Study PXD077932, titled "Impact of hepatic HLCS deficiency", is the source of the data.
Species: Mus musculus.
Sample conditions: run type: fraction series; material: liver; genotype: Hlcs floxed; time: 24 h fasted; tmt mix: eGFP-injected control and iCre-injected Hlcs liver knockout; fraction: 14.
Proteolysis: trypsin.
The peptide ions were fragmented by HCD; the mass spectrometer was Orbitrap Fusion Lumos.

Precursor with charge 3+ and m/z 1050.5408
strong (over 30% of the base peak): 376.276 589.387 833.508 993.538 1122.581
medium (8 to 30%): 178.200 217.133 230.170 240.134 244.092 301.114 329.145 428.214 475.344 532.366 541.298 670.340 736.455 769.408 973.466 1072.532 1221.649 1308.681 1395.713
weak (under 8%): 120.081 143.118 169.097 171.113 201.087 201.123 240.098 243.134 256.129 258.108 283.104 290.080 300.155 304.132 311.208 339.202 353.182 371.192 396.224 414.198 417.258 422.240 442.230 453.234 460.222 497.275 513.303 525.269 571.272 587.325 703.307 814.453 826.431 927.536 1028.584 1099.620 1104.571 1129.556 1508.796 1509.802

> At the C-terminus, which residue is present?
K = lysine.

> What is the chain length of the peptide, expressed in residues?
28 amino acid residues.

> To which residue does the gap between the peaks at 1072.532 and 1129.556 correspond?
The match is glycine (G): gap 57.024, residue mass 57.021.

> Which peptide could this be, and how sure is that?
VAEQLEVGM[+15.9949]VGVNEGLISSVEC[+57.0215]PFGGVK[+229.1629]
Chance of being right: 99%

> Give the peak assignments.
  833.508 y6
  589.387 y4
  376.276 y1
  1122.581 y8
  993.538 y7
  532.366 y3
  736.455 y5
  1395.713 y11
  670.340 b6
  230.170 intact tag
  475.344 y2
  301.114 internal NEG
  1308.681 y10
  329.145 internal AEQ
  769.408 b7
  973.466 b9
  541.298 b5
  244.092 internal NE
  428.214 b4
  1221.649 y9
  1072.532 b10
  1104.571 y8-H2O
  258.108 internal EQ
  417.258 y6 2+
  442.230 internal AEQL
  300.155 b3
  240.098 internal EQ-H2O
  826.431 b8
  371.192 internal EQL
  171.113 b2
  201.087 internal AE
  1509.802 y12 iso1
  1129.556 b11
  1508.796 y12
  243.134 internal LE
  290.080 internal EC[+57.0215]
  304.132 internal VGM[+15.9949]
  414.198 internal NEGL
  353.182 internal EQL-H2O
  283.104 internal NEG-H2O
  513.303 a5
  201.123 internal IS
  143.118 a2
  497.275 y7 2+
  120.081 F immonium